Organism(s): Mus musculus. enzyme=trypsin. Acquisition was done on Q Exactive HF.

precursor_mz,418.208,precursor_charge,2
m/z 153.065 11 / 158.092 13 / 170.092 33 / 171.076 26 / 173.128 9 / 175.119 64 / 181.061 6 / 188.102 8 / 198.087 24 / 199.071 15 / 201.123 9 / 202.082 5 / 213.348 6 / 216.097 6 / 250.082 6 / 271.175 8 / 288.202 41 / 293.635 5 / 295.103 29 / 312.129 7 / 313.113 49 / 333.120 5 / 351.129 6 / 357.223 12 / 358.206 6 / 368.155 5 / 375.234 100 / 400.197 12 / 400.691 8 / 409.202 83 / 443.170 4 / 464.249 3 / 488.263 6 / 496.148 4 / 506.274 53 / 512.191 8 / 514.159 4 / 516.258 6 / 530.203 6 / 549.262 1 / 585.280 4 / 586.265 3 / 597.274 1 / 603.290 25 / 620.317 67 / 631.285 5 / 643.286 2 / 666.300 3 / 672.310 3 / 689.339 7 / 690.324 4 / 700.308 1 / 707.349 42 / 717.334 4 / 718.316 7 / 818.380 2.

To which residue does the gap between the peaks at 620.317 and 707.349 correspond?
The gap equals 87.032 and corresponds to serine (S), which has a residue mass of 87.032.

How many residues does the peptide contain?
7 amino acid residues.

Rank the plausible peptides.
QSNMSLR
Posterior probability: 99%

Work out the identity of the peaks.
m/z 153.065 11 [none] / 158.092 13 [y1-NH3] / 170.092 33 [none] / 171.076 26 [none] / 173.128 9 [internal SL-CO] / 175.119 64 [y1] / 181.061 6 [none] / 188.102 8 [a2] / 198.087 24 [b2-H2O] / 199.071 15 [b2-NH3] / 201.123 9 [internal SL] / 202.082 5 [internal SN] / 213.348 6 [none] / 216.097 6 [b2] / 250.082 6 [none] / 271.175 8 [y2-NH3] / 288.202 41 [y2] / 293.635 5 [none] / 295.103 29 [none] / 312.129 7 [b3-H2O] / 313.113 49 [b3-NH3] / 333.120 5 [internal SNM] / 351.129 6 [none] / 357.223 12 [y3-H2O] / 358.206 6 [y3-NH3] / 368.155 5 [none] / 375.234 100 [y3] / 400.197 12 [none] / 400.691 8 [none] / 409.202 83 [prec-H2O(2+)] / 443.170 4 [b4-H2O] / 464.249 3 [none] / 488.263 6 [y4-H2O] / 496.148 4 [none] / 506.274 53 [y4] / 512.191 8 [none] / 514.159 4 [none] / 516.258 6 [none] / 530.203 6 [b5-H2O] / 549.262 1 [none] / 585.280 4 [none] / 586.265 3 [none] / 597.274 1 [none] / 603.290 25 [y5-NH3] / 620.317 67 [y5] / 631.285 5 [none] / 643.286 2 [b6-H2O] / 666.300 3 [none] / 672.310 3 [none] / 689.339 7 [y6-H2O] / 690.324 4 [y6-NH3] / 700.308 1 [none] / 707.349 42 [y6] / 717.334 4 [none] / 718.316 7 [none] / 818.380 2 [none].